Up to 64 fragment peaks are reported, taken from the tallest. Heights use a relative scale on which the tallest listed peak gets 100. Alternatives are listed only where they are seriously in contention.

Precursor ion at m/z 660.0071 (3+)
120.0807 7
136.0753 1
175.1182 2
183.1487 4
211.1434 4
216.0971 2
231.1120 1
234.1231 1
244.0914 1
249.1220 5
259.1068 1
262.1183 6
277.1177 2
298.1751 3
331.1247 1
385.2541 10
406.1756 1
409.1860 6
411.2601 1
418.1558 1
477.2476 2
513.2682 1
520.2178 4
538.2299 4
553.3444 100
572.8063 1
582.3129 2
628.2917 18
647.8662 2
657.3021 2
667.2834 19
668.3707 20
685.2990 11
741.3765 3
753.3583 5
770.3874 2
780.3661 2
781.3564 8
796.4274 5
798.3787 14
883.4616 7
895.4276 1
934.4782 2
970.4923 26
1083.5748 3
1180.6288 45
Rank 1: EFFNFLPLSSQDPAPIR
Assignment confidence: very strong, 99%
Chemical formula: C93H136N22O26 | Monoisotopic mass: 1976.9996 Da | Precursor error: -0.1 ppm | Cleavages seen: 12 of 16 | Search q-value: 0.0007 | Taxon: Mus musculus | Measured neutral mass: 1976.999 Da | Order taken from the database: E1-F2, F3-N4, P13-A14, P15-I16
Peaks accounted for: [(175.12, "y1+"), (385.25, "y3+"), (553.34, "y5+"), (668.37, "y6+"), (796.43, "y7+"), (883.46, "y8+"), (970.49, "y9+"), (1083.57, "y10+"), (1180.63, "y11+"), (277.12, "b2+"), (538.23, "b4+"), (685.30, "b5+"), (798.38, "b6+"), (895.43, "b7+"), (259.11, "b2-H2O+"), (406.18, "b3-H2O+"), (520.22, "b4-H2O+"), (667.28, "b5-H2O+"), (780.37, "b6-H2O+"), (781.36, "b6-NH3+"), (249.12, "a2+"), (657.30, "a5+"), (770.39, "a6+"), (183.15, "internal LP-CO"), (211.14, "internal LP"), (216.10, "internal SQ"), (234.12, "internal FN-CO"), (244.09, "internal QD"), (262.12, "internal FN"), (298.18, "internal PLS"), (331.12, "internal SQD"), (409.19, "internal FFN"), (411.26, "internal LPLS"), (418.16, "internal SSQD"), (513.27, "internal PLSSQ"), (628.29, "internal PLSSQD"), (120.08, "imm(F)")]

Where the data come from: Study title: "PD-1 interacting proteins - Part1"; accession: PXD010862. The origin of the sample is Mus musculus. Experimental condition: material: CD4+ effector T cells; extract: Strep-Tactin affinity purification of PD-1 complexes. Digestion protease: trypsin. The spectra were recorded on Orbitrap Fusion Lumos. Multiply charged fragments may be listed at their singly charged m/z, since the data were charge-deconvoluted.